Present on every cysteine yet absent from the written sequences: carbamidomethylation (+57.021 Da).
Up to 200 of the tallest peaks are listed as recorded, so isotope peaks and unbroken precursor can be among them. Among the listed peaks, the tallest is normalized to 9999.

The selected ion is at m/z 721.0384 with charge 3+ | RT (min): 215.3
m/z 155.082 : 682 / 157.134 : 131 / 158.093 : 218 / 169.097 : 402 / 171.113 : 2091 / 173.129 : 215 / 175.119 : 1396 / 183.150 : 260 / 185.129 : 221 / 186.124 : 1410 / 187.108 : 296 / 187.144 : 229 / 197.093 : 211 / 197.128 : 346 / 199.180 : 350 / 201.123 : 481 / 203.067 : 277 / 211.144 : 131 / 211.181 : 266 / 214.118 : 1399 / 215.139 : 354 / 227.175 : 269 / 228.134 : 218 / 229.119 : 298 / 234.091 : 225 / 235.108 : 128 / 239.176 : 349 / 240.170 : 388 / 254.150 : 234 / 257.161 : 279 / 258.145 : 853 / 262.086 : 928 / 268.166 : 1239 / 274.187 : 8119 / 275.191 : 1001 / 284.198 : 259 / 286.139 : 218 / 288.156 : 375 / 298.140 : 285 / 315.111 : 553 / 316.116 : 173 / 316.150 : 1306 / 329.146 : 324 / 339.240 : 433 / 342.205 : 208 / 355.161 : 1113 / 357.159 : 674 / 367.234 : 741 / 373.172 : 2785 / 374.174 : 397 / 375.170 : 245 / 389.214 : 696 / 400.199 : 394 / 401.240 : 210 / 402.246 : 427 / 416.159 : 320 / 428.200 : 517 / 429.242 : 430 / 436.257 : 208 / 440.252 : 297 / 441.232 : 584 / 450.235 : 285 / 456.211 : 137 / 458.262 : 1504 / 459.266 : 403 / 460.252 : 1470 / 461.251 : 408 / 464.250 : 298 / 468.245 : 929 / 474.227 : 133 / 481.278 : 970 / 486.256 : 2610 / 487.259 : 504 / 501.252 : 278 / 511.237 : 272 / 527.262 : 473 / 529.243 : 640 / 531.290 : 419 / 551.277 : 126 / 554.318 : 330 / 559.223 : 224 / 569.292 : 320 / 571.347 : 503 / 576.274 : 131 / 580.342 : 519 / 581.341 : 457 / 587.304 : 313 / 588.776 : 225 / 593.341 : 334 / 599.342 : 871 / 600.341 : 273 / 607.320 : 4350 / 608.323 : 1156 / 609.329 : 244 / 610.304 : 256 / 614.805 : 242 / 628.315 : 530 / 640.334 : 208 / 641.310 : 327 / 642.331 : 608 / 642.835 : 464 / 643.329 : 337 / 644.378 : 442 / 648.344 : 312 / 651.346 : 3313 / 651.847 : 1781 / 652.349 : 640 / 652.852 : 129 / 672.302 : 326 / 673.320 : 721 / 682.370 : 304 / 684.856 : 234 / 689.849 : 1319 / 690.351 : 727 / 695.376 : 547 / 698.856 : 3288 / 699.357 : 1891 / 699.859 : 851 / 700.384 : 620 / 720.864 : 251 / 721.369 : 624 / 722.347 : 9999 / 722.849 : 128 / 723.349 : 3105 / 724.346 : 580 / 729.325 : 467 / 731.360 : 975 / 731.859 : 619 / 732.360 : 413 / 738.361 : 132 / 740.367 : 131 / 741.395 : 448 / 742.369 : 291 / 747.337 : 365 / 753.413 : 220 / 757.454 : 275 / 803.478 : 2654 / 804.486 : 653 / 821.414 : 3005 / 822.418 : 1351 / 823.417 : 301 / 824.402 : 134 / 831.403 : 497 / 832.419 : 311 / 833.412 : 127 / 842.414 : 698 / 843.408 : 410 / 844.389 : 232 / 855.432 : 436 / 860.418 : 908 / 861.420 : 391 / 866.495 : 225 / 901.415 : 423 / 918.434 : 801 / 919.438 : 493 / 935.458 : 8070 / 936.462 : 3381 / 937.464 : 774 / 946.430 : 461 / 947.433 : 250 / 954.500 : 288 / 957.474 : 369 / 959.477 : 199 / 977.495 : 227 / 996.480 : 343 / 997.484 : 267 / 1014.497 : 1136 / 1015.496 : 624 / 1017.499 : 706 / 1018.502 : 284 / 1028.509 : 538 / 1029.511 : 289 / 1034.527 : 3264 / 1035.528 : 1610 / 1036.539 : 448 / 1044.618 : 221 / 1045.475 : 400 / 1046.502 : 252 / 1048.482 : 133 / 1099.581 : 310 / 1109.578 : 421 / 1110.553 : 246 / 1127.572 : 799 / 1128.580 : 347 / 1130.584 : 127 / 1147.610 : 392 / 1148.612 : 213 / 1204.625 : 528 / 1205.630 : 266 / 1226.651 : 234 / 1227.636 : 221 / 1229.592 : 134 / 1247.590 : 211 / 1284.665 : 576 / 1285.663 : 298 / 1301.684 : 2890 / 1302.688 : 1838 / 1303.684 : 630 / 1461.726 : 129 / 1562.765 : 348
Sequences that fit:
* GISDIITCPGLVNVDFADVR | 0.99
Modifications: only the fixed ones
Chemical formula: C94H153N25O31S
Calculated monoisotopic mass: 2160.0885 Da
Share of listed intensity explained: 64%
Bonds covered: 17 of 19
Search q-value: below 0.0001
Precursor neutral mass: 2160.093 Da
Stretches of unproven order: G1-I2, V14-D15
Peak assignments: 274.187 = y2 | 935.458 = y8 | 607.320 = y5 | 936.462 = y8 iso1 | 651.346 = y12²⁺ | 1034.527 = y9 | 821.414 = y7 | 1301.684 = y12 | 373.172 = b4 | 486.256 = b5 | 171.113 = b2 | 1302.688 = y12 iso1 | 651.847 = y12²⁺ iso1 | 1035.528 = y9 iso1 | 458.262 = a5 | 460.252 = y4 | 186.124 = internal-VN-CO | 214.118 = internal-VN | 175.119 = y1 | 822.418 = y7 iso1 | 316.150 = internal-ISD | 268.166 = internal-PGL | 608.323 = y5 iso1 | 1014.497 = b10 | 355.161 = b4-H2O | 275.191 = y2 iso1 | 731.360 = y13²⁺ | 481.278 = internal-PGLVN | 468.245 = b5-H2O | 262.086 = internal-TC | 860.418 = b8 | 599.342 = b6 | 258.145 = b3 | 918.434 = y8-NH3 | 1127.572 = b11 | 937.464 = y8 iso2 | 367.234 = internal-PGLV | 1017.499 = y9-NH3 | 842.414 = b8-H2O | 389.214 = y3 | 155.082 = internal-PG | 357.159 = internal-ITC-H2O | 652.349 = y12²⁺ iso2 | 1303.684 = y12 iso2 | 1015.496 = b10 iso1 | 700.384 = b7 | 731.859 = y13²⁺ iso1 | 1284.665 = y12-NH3 | 315.111 = internal-CPG | 1204.625 = y11 | 580.342 = internal-PGLVNV | 487.259 = b5 iso1 | 571.347 = a6 | 919.438 = y8-NH3 iso1 | 201.123 = internal-IS | 1036.539 = y9 iso2 | 732.360 = y13²⁺ iso2 | 461.251 = y4 iso1 | 459.266 = a5 iso1 | 374.174 = b4 iso1 | 1147.610 = y10 | 861.420 = b8 iso1 | 957.474 = b9 | 215.139 = internal-IT | 199.180 = internal-II-CO | 1562.765 = y14 | 1128.580 = b11 iso1 | 197.128 = internal-IT-H2O | 996.480 = b10-H2O | 329.146 = internal-NVD | 416.159 = internal-TCPG | 832.419 = a8 | 1099.581 = a11 | 823.417 = y7 iso2 | 1285.663 = y12-NH3 iso1 | 229.119 = internal-DI | 298.140 = internal-ISD-H2O | 1018.502 = y9-NH3 iso1 | 257.161 = y2-NH3 | 203.067 = internal-SD | 600.341 = b6 iso1 | 227.175 = internal-II | 997.484 = b10-H2O iso1 | 1205.630 = y11 iso1 | 375.170 = internal-ITC | 609.329 = y5 iso2 | 1226.651 = b12 | 187.144 = internal-IT-CO | 234.091 = internal-TC-CO | 286.139 = internal-ADV | 158.093 = y1-NH3 | 173.129 = internal-IS-CO | 1148.612 = y10 iso1 | 342.205 = internal-DII | 316.116 = internal-CPG iso1 | 652.852 = y12²⁺ iso3 | 1461.726 = y13 | 1130.584 = y10-NH3

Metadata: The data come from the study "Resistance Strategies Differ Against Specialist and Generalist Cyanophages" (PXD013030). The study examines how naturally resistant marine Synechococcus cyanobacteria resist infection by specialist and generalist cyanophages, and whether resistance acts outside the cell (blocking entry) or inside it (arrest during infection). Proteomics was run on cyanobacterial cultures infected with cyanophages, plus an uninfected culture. Sample conditions: organism: Synechococcus; treatment: cyanophage infection. Digestion protease: trypsin. Acquired on Q Exactive with HCD.